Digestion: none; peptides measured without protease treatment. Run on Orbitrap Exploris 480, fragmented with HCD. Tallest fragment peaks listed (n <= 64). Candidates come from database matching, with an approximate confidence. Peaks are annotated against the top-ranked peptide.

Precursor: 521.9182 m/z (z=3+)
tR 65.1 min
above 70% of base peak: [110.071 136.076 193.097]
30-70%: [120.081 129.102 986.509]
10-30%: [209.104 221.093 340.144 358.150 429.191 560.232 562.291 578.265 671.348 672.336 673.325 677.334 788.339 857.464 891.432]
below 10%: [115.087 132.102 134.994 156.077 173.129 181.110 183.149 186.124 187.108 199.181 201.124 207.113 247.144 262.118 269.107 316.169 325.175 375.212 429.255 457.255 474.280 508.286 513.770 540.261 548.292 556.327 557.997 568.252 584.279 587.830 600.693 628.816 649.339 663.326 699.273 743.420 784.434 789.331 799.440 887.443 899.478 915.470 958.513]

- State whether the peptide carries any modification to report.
  The answer is no.

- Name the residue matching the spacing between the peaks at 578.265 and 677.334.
  The distance between the peaks is 99.069, which fits the residue mass of valine (V), 99.068.

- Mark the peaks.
  * 110.071 = imm(H)
* 136.076 = imm(Y)
* 181.110 = internal AH-CO
* 193.097 = a2+
* 209.104 = internal AH
* 221.093 = b2+
* 269.107 = internal HM
* 316.169 = internal LMA
* 340.144 = y3-H2O+
* 358.150 = y3+
* 429.191 = y4+
* 457.255 = internal SNRV
* 560.232 = y5+
* 578.265 = b5+
* 628.816 = y11++
* 649.339 = a6+
* 663.326 = b12-H2O++
* 672.336 = b12++
* 673.325 = y6+
* 677.334 = b6+
* 788.339 = y7+
* 891.432 = b8+
* 986.509 = b9-H2O+

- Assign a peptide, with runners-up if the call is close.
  {"GYSNRVVDLMAHMA": 0.99}

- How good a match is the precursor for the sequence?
  The theoretical value, m/z 521.9184, yields a relative error of -0.4 ppm.

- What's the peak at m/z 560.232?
  m/z 560.232 is identified as y5+, representing the last 5 residues (MAHMA), charge 1+.

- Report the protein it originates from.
  Glyceraldehyde-3-phosphate dehydrogenase (GAPDH, P04406, Homo sapiens), residues 319 to 332.

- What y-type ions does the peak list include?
  y3, y4, y5, y6, y7 and y11.